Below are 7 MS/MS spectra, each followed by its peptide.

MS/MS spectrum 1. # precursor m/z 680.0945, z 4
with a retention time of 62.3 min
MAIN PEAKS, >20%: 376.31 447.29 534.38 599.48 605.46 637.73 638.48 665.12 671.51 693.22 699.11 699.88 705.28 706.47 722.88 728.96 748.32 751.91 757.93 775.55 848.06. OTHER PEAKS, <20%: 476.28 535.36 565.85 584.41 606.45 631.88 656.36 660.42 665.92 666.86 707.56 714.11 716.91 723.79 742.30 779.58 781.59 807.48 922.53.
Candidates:
- (+229.16)-MDPASSGEGRPVSGHTDTTASAK(+229.16) 99%
Modifications: a TMT 6/10/11-plex tag on the N-terminus and a TMT 6/10/11-plex tag on K23
Protein: G protein-regulated inducer of neurite outgrowth 1 (GPRIN1, Q7Z2K8)
Taxon: Homo sapiens
Observed mass: 2716.349 Da
Matched peaks: y1 (376.31), y2 (447.29), y3 (534.38), y4 (605.46), y5 (706.47), y6 (807.48), y7 (922.53), y21^3 (748.32), b2 (476.28), b14^2 (779.58), b15^2 (848.06), b17^3 (637.73), b18^3 (671.51), b19^3 (705.28), b20^3 (728.96), b21^3 (757.93), y3 13C (535.36), y4 13C (606.45)

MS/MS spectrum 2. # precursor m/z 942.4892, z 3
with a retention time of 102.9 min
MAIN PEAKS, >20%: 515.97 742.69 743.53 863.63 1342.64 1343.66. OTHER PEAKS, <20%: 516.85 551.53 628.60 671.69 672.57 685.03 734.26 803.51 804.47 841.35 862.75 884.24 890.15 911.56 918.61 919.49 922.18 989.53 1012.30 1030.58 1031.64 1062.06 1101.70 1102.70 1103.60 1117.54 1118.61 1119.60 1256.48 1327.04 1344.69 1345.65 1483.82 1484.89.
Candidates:
- (+229.16)-K(+229.16)EAQDAPGLDPQGAADC(+57.02)AQGVLR 90%
Modifications: a TMT 6/10/11-plex tag on the N-terminus, a TMT 6/10/11-plex tag on K1 and carbamidomethylation on C17
Protein: Homeobox protein cut-like 1 (CUX1, P39880)
Taxon: Homo sapiens
Observed mass: 2824.446 Da
Matched peaks: y7 (803.51), y9 (989.53), y11 (1117.54), y13 (1342.64), y13^2 (671.69), b5 (1030.58), b5^2 (515.97), b6 (1101.70), b6^2 (551.53), b8^2 (628.60), b9^2 (685.03), b10 (1483.82), b10^2 (742.69), b14^2 (919.49), b16^2 (1012.30), b5 13C (1031.64), b6 13C (1102.70)

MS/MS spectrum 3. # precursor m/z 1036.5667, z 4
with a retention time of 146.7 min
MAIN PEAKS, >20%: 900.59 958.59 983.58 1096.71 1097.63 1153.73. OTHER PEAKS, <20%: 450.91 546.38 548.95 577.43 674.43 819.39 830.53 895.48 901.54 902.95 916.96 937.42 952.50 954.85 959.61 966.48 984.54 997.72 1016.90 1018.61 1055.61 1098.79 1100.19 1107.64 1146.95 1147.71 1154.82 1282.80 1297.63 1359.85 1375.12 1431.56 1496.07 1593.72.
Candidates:
- (+229.16)-ATDLSIQPPSADLEVQAVQVDVELLEGPVPEGAGLK(+229.16) 90%
Modifications: a TMT 6/10/11-plex tag on the N-terminus and a TMT 6/10/11-plex tag on K36
Protein: Protein AHNAK2 (AHNAK2, Q8IVF2)
Taxon: Homo sapiens
Observed mass: 4142.238 Da
Matched peaks: y3 (546.38), y5 (674.43), y7 (900.59), y7^2 (450.91), y9 (1096.71), y9^2 (548.95), y10 (1153.73), y10^2 (577.43), y11 (1282.80), y24^2 (1359.85), y29^2 (1593.72), b6 (830.53), b7 (958.59), b8 (1055.61), b17^2 (983.58), b20^2 (1146.95), b24^2 (1375.12), b25^2 (1431.56), b26^2 (1496.07), y7 13C (901.54), b7 13C (959.61), y10 13C (1154.82)

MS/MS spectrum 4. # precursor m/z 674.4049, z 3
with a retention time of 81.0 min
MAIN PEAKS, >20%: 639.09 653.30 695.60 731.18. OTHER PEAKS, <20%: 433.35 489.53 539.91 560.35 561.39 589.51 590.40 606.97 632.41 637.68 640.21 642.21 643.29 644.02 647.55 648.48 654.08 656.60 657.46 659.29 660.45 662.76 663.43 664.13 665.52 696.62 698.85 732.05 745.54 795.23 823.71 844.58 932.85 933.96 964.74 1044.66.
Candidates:
- (+229.16)-K(+229.16)M(+15.99)QDTVVLAQGK(+229.16) 99%
Modifications: a TMT 6/10/11-plex tag on the N-terminus, a TMT 6/10/11-plex tag on K1, oxidation on M2 and a TMT 6/10/11-plex tag on K12
Protein: Liprin-beta-1 (PPFIBP1, Q86W92)
Taxon: Homo sapiens
Observed mass: 2020.193 Da
Matched peaks: y2 (433.35), y3 (561.39), y4 (632.41), y5 (745.54), y8 (1044.66), b4^2 (489.53), b5^2 (539.91), b6^2 (589.51), b7^2 (639.09), b8^2 (695.60), b9^2 (731.18), b10^2 (795.23), b11^2 (823.71)

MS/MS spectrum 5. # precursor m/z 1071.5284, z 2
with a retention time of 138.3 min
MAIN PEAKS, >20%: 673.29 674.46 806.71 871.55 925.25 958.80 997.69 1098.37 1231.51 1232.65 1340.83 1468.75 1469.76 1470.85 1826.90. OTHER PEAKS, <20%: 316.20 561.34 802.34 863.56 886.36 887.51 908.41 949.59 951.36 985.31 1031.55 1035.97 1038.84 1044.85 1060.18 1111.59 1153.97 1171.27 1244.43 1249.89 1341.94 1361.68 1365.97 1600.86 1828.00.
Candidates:
- (+229.16)-DTDIPLLNTQEPMEPAE 90%
Modifications: a TMT 6/10/11-plex tag on the N-terminus
Protein: CUB domain-containing protein 1 (CDCP1, Q9H5V8)
Taxon: Homo sapiens
Observed mass: 2141.042 Da
Matched peaks: y3 (316.20), y6 (673.29), y7 (802.34), y9 (1031.55), y13 (1468.75), b3 (561.34), b7 (997.69), b8 (1111.59), b10 (1340.83), b11 (1469.76), b14 (1826.90), b10 13C (1341.94), b11 13C (1470.85), b14 13C (1828.00)

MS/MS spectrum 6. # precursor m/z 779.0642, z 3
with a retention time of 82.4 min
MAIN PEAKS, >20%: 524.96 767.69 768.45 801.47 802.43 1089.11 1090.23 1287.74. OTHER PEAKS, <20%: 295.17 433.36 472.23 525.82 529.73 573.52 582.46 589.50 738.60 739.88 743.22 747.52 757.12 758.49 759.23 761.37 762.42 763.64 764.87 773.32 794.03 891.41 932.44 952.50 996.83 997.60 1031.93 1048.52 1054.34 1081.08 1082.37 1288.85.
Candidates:
- (+229.16)-LETLDGGQEDGSEADRGK(+229.16) 90%
Modifications: a TMT 6/10/11-plex tag on the N-terminus and a TMT 6/10/11-plex tag on K18
Protein: Transient receptor potential cation channel subfamily V member 2 (TRPV2, Q9Y5S1)
Taxon: Homo sapiens
Observed mass: 2334.171 Da
Matched peaks: y2 (433.36), y3 (589.50), y8 (1048.52), y8^2 (524.96), y9^2 (582.46), y13^2 (767.69), y16^2 (932.44), b2 (472.23), b3 (573.52), b5 (801.47), b10 (1287.74), y5-17 (758.49), p-18^3 (773.32), b5 13C (802.43), b10 13C (1288.85)

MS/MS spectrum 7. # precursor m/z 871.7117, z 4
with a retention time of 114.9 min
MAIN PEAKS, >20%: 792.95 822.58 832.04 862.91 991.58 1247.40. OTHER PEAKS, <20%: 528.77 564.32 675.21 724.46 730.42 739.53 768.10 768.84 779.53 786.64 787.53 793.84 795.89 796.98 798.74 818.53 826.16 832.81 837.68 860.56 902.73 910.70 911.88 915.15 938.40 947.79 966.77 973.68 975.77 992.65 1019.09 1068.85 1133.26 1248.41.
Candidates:
- (+229.16)-TTSVISHTYEEIETESK(+229.16)VPDNTTSK(+229.16) 99%
Modifications: a TMT 6/10/11-plex tag on the N-terminus, a TMT 6/10/11-plex tag on K17 and a TMT 6/10/11-plex tag on K25
Protein: Inactive tyrosine-protein kinase PEAK1 (PEAK1, Q9H792)
Taxon: Homo sapiens
Observed mass: 3482.818 Da
Matched peaks: y3 (564.32), y5 (779.53), y7 (991.58), y9^2 (724.46), y10^2 (768.10), y13^2 (947.79), y15^2 (1068.85), y16^2 (1133.26), b6 (818.53), b8^2 (528.77), b11^2 (739.53), b12^2 (795.89), b13^2 (860.56), b15^2 (975.77), b16^2 (1019.09), b18^2 (1247.40), b18^3 (832.04), b15-18^2 (966.77), y7 13C (992.65)

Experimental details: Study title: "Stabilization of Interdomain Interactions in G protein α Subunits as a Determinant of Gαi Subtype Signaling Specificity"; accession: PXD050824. The sample was taken from Homo sapiens. On-bead tryptic digestion of proximity-labeled proteins, TMT 11-plex labeling, high-pH reversed-phase fractionation into eight fractions; nanoLC C18 50 cm, Orbitrap Fusion with multinotch SPS-MS3 quantitation. Enzyme used for proteolysis: trypsin. These are CID spectra acquired on Orbitrap Fusion. The fragment scans are low resolution (about ±0.5 m/z).